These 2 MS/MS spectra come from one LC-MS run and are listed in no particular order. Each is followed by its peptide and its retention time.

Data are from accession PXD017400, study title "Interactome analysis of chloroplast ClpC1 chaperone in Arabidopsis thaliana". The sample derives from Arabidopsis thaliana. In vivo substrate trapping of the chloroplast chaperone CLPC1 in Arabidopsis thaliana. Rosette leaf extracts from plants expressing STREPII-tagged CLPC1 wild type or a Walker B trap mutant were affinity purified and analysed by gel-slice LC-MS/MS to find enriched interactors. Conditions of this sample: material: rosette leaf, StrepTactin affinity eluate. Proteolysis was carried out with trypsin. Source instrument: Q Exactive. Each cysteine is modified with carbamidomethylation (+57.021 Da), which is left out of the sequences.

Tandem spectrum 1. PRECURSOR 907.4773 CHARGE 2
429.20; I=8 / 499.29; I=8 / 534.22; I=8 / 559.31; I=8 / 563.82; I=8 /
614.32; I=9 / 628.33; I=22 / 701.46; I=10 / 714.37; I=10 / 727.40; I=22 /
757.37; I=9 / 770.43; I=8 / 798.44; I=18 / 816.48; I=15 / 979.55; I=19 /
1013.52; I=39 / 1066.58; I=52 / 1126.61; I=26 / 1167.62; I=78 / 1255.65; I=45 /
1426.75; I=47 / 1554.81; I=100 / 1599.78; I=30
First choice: KQLEDIASQLELGEIQ (confidence 0.99)
Explained peaks:
429.20; I=8 y4-NH3 / 499.29; I=8 b4 / 534.22; I=8 unassigned / 559.31; I=8 y5 / 563.82; I=8 unassigned /
614.32; I=9 b5 / 628.33; I=22 b11²⁺ / 701.46; I=10 unassigned / 714.37; I=10 unassigned / 727.40; I=22 b6 /
757.37; I=9 unassigned / 770.43; I=8 unassigned / 798.44; I=18 b7 / 816.48; I=15 unassigned / 979.55; I=19 unassigned /
1013.52; I=39 b9 / 1066.58; I=52 unassigned / 1126.61; I=26 b10 / 1167.62; I=78 unassigned / 1255.65; I=45 b11 /
1426.75; I=47 unassigned / 1554.81; I=100 b14 / 1599.78; I=30 unassigned
Recorded at 38.8 min

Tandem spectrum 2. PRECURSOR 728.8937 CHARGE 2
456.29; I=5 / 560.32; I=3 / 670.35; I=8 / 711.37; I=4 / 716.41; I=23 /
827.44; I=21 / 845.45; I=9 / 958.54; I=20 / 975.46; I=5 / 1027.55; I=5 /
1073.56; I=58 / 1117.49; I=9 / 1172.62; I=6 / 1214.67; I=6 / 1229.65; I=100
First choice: VQGVDIT(fo)PYPIAR (confidence 0.90)
Explained peaks:
456.29; I=5 y4 / 560.32; I=3 unassigned / 670.35; I=8 y12-H2O²⁺ / 711.37; I=4 unassigned / 716.41; I=23 y6 /
827.44; I=21 y7-H2O / 845.45; I=9 y7 / 958.54; I=20 y8 / 975.46; I=5 unassigned / 1027.55; I=5 unassigned /
1073.56; I=58 y9 / 1117.49; I=9 unassigned / 1172.62; I=6 y10 / 1214.67; I=6 unassigned / 1229.65; I=100 y11
Recorded at 32.8 min